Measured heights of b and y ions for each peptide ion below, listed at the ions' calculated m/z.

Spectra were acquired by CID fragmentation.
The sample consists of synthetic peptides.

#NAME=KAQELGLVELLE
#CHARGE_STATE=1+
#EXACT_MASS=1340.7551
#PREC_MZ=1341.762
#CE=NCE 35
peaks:
570.32 ... 5 <b5>; 627.35 ... 2 <b6>; 740.43 ... 12 <b7>; 839.50 ... 29 <b8>; 885.53 ... 1 <y8>; 968.54 ... 23 <b9>; 1081.63 ... 58 <b10>; 1142.63 ... 1 <y10>
1194.71 ... 100 <b11>

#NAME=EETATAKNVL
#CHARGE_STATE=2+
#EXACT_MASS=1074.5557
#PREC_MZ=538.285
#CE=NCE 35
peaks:
231.17 ... 10 <y2>; 259.09 ... 8 <b2>; 345.21 ... 4 <y3>; 358.72 ... 1 <y7^2+>; 360.14 ... 4 <b3>; 409.24 ... 4 <y8^2+>; 423.20 ... 8 <b8^2+>; 431.18 ... 4 <b4>
472.74 ... 100 <b9^2+>; 473.31 ... 54 <y4>; 544.35 ... 14 <y5>; 603.26 ... 10 <b6>; 645.39 ... 35 <y6>; 716.43 ... 11 <y7>; 731.36 ... 5 <b7>; 817.48 ... 24 <y8>
845.40 ... 13 <b8>; 944.47 ... 25 <b9>; 946.52 ... 2 <y9>

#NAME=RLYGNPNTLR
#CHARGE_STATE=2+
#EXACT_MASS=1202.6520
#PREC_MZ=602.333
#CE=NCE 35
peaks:
175.12 ... 31 <y1>; 270.19 ... 10 <b2>; 288.20 ... 17 <y2>; 300.68 ... 1 <y5^2+>; 351.19 ... 3 <b6^2+>; 357.70 ... 2 <y6^2+>; 386.21 ... 9 <y7^2+>; 389.25 ... 11 <y3>
408.21 ... 8 <b7^2+>; 433.26 ... 16 <b3>; 458.74 ... 55 <b8^2+>; 467.74 ... 3 <y8^2+>; 490.28 ... 25 <b4>; 503.29 ... 5 <y4>; 515.28 ... 3 <b9^2+>; 524.28 ... 5 <y9^2+>
604.32 ... 20 <b5>; 701.37 ... 11 <b6>; 714.39 ... 14 <y6>; 771.41 ... 44 <y7>; 815.42 ... 45 <b7>; 916.46 ... 57 <b8>; 934.47 ... 100 <y8>; 1029.55 ... 93 <b9>
1047.56 ... 96 <y9>

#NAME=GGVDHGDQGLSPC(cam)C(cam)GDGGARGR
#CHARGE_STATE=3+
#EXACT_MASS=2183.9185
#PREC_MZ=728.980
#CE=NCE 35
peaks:
287.16 ... 50 <y6^2+>; 329.15 ... 3 <b4>; 344.68 ... 1 <y7^2+>; 373.19 ... 4 <y8^2+>; 383.66 ... 1 <b8^2+>; 412.17 ... 4 <b9^2+>; 453.20 ... 3 <y9^2+>; 466.20 ... 13 <b5>
468.71 ... 3 <b10^2+>; 523.23 ... 6 <b6>; 533.22 ... 4 <y10^2+>; 560.75 ... 4 <b12^2+>; 573.32 ... 23 <y6>; 581.75 ... 22 <y11^2+>; 625.26 ... 23 <y12^2+>; 638.25 ... 21 <b7>
640.77 ... 9 <b13^2+>; 681.80 ... 6 <y13^2+>; 688.35 ... 6 <y7>; 710.31 ... 100 <y14^2+>; 720.79 ... 71 <b14^2+>; 745.37 ... 3 <y8>; 766.31 ... 15 <b8>; 774.34 ... 32 <y15^2+>
806.81 ... 1 <b16^2+>; 823.33 ... 8 <b9>; 831.86 ... 15 <y16^2+>; 860.37 ... 73 <y17^2+>; 863.83 ... 1 <b18^2+>; 905.40 ... 1 <y9>; 928.90 ... 32 <y18^2+>; 936.42 ... 8 <b10>
977.40 ... 8 <b20^2+>; 986.41 ... 17 <y19^2+>; 1005.91 ... 6 <b21^2+>; 1023.45 ... 6 <b11>; 1035.95 ... 5 <y20^2+>; 1162.48 ... 3 <y11>; 1612.61 ... 18 <b16>

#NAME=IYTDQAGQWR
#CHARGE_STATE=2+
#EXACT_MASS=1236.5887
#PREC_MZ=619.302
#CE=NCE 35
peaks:
277.15 ... 26 <b2>; 361.20 ... 27 <y2>; 373.19 ... 16 <y6^2+>; 378.20 ... 8 <b3>; 430.70 ... 4 <y7^2+>; 481.23 ... 21 <y8^2+>; 489.26 ... 19 <y3>; 493.23 ... 12 <b4>
546.28 ... 57 <y4>; 562.76 ... 40 <y9^2+>; 692.33 ... 22 <b6>; 745.37 ... 22 <y6>; 749.35 ... 5 <b7>; 860.40 ... 26 <y7>; 877.41 ... 13 <b8>; 961.45 ... 100 <y8>
1063.48 ... 7 <b9>; 1124.51 ... 5 <y9>

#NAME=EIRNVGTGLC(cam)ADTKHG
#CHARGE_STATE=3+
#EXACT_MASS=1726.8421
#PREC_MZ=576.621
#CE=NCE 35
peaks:
213.10 ... 6 <y2>; 341.19 ... 9 <y3>; 394.67 ... 12 <y7^2+>; 414.22 ... 6 <b8^2+>; 442.24 ... 12 <y4>; 451.21 ... 6 <y8^2+>; 470.76 ... 3 <b9^2+>; 479.72 ... 6 <y9^2+>
513.28 ... 12 <b4>; 530.25 ... 100 <y10^2+>; 550.78 ... 9 <b10^2+>; 557.27 ... 12 <y5>; 558.76 ... 28 <y11^2+>; 628.30 ... 16 <y6>; 669.37 ... 6 <b6>; 743.36 ... 3 <y14^2+>
758.38 ... 12 <b14^2+>; 770.42 ... 6 <b7>; 788.34 ... 19 <y7>; 827.44 ... 16 <b8>; 901.42 ... 3 <y8>; 940.52 ... 9 <b9>

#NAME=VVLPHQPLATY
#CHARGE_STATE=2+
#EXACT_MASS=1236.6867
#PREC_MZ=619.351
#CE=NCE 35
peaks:
182.08 ... 6 <y1>; 199.14 ... 16 <b2>; 283.13 ... 33 <y2>; 312.23 ... 17 <b3>; 354.17 ... 7 <y3>; 442.77 ... 1 <b8^2+>; 463.74 ... 8 <y8^2+>; 478.29 ... 3 <b9^2+>
520.28 ... 100 <y9^2+>; 528.81 ... 59 <b10^2+>; 546.34 ... 4 <b5>; 564.30 ... 15 <y5>; 569.82 ... 5 <y10^2+>; 674.40 ... 15 <b6>; 692.36 ... 2 <y6>; 829.42 ... 2 <y7>
884.54 ... 24 <b8>; 926.47 ... 63 <y8>; 955.57 ... 58 <b9>; 1039.56 ... 34 <y9>; 1056.62 ... 15 <b10>

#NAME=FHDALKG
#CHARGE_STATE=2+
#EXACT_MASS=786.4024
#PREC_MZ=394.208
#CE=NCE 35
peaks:
204.13 ... 9 <y2>; 285.13 ... 77 <b2>; 292.64 ... 1 <b5^2+>; 317.22 ... 4 <y3>; 320.67 ... 60 <y6^2+>; 356.69 ... 10 <b6^2+>; 388.26 ... 100 <y4>; 400.16 ... 6 <b3>
471.20 ... 10 <b4>; 503.28 ... 79 <y5>; 584.28 ... 57 <b5>; 640.34 ... 5 <y6>

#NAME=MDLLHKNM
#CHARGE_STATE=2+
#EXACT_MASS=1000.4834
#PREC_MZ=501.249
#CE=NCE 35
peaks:
150.06 ... 3 <y1>; 247.07 ... 35 <b2>; 264.10 ... 17 <y2>; 265.13 ... 8 <y4^2+>; 321.67 ... 3 <y5^2+>; 360.16 ... 58 <b3>; 369.70 ... 13 <b6^2+>; 378.22 ... 57 <y6^2+>
392.20 ... 34 <y3>; 426.72 ... 100 <b7^2+>; 435.73 ... 74 <y7^2+>; 473.24 ... 30 <b4>; 529.26 ... 68 <y4>; 610.30 ... 26 <b5>; 642.34 ... 35 <y5>; 738.40 ... 35 <b6>
755.42 ... 28 <y6>; 852.44 ... 10 <b7>; 870.45 ... 30 <y7>